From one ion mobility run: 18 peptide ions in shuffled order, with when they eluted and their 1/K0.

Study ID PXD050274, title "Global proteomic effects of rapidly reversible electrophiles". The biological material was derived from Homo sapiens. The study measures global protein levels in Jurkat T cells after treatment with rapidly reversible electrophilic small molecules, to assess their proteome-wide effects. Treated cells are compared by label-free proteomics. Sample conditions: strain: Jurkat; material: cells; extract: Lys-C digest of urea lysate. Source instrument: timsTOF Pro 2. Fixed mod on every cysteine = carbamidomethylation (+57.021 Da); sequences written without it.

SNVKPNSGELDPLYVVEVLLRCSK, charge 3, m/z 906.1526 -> 1/K0 1.110, RT 50.7 min
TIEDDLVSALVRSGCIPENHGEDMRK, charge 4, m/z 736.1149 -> 1/K0 0.946, RT 39.9 min
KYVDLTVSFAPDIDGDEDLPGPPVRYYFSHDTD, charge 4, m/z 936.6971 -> 1/K0 0.948, RT 43.8 min
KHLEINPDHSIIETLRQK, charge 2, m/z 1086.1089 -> 1/K0 1.203, RT 26.8 min
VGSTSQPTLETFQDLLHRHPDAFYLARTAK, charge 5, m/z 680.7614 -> 1/K0 0.931, RT 38.9 min
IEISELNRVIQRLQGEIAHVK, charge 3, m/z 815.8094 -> 1/K0 1.069, RT 44.7 min
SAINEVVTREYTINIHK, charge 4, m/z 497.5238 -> 1/K0 0.772, RT 30.0 min
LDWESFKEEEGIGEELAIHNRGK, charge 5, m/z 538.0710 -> 1/K0 0.812, RT 36.2 min
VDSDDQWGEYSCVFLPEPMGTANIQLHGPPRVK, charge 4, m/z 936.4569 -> 1/K0 1.012, RT 41.2 min
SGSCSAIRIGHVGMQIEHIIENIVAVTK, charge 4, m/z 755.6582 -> 1/K0 0.960, RT 49.4 min
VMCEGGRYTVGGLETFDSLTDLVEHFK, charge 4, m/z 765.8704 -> 1/K0 0.991, RT 48.1 min
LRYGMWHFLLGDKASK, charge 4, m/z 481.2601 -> 1/K0 0.773, RT 34.2 min
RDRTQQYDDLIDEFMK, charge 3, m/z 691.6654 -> 1/K0 0.878, RT 38.3 min
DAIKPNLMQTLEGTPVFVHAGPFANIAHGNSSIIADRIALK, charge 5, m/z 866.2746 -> 1/K0 1.107, RT 44.3 min
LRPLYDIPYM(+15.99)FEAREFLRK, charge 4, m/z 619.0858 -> 1/K0 0.862, RT 38.3 min
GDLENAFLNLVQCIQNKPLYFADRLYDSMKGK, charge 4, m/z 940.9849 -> 1/K0 1.072, RT 56.0 min
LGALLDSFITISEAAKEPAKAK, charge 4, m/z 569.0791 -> 1/K0 0.886, RT 41.7 min
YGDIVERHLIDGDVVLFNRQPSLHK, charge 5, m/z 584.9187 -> 1/K0 0.875, RT 34.1 min